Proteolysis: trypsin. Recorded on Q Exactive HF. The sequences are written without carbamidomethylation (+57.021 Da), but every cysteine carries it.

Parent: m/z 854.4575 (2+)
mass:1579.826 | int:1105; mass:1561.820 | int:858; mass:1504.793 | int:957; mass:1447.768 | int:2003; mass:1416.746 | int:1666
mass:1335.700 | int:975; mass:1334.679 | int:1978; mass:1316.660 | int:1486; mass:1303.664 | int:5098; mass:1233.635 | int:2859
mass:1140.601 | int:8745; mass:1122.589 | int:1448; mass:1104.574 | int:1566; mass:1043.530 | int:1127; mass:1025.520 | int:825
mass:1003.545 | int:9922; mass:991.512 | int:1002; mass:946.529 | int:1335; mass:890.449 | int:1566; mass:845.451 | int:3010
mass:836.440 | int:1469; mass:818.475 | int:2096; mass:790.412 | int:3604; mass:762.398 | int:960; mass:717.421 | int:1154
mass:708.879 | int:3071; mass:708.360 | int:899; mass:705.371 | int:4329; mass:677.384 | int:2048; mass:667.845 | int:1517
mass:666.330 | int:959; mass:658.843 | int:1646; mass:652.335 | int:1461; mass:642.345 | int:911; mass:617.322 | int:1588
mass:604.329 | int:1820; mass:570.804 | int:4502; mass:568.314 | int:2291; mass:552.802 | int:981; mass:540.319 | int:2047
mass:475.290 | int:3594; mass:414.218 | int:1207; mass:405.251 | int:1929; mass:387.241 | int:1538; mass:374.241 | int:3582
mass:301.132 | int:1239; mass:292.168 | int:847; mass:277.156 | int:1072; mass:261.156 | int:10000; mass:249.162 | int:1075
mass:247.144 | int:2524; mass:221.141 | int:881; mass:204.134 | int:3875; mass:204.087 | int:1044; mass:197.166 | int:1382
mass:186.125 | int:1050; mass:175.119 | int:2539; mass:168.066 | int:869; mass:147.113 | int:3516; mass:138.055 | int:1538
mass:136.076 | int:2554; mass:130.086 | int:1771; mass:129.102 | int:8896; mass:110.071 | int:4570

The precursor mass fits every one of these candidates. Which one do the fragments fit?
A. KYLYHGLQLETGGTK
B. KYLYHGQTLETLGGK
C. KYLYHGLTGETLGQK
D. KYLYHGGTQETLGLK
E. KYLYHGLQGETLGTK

B

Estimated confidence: confident
Assigned peaks: 110.071 = immonium H; 129.102 = y(1)-H2O; 130.086 = y(1)-NH3; 136.076 = immonium Y; 147.113 = y(1); 186.125 = y(2)-H2O; 204.134 = y(2); 249.162 = int YL-CO; 261.156 = y(3); 277.156 = int YL; 292.168 = b(2); 301.132 = int YH; 374.241 = y(4); 387.241 = b(3)-H2O; 405.251 = b(3); 414.218 = int LYH; 475.290 = y(5); 540.319 = a(4); 552.802 = b(9)++; 568.314 = b(4); 570.804 = y(11)++; 604.329 = y(6); 617.322 = b(10)++; 652.335 = y(12)++; 658.843 = b(11)-H2O++; 667.845 = b(11)++; 677.384 = a(5); 705.371 = b(5); 708.879 = y(13)++; 717.421 = y(7); 762.398 = b(6); 790.412 = y(14)++; 818.475 = y(8); 845.451 = p-H2O++; 890.449 = b(7); 946.529 = y(9); 991.512 = b(8); 1003.545 = y(10); 1104.574 = b(9); 1122.589 = y(11)-H2O; 1140.601 = y(11); 1233.635 = b(10); 1303.664 = y(12); 1316.660 = b(11)-H2O; 1334.679 = b(11); 1416.746 = y(13); 1447.768 = b(12); 1504.793 = b(13); 1561.820 = b(14); 1579.826 = y(14)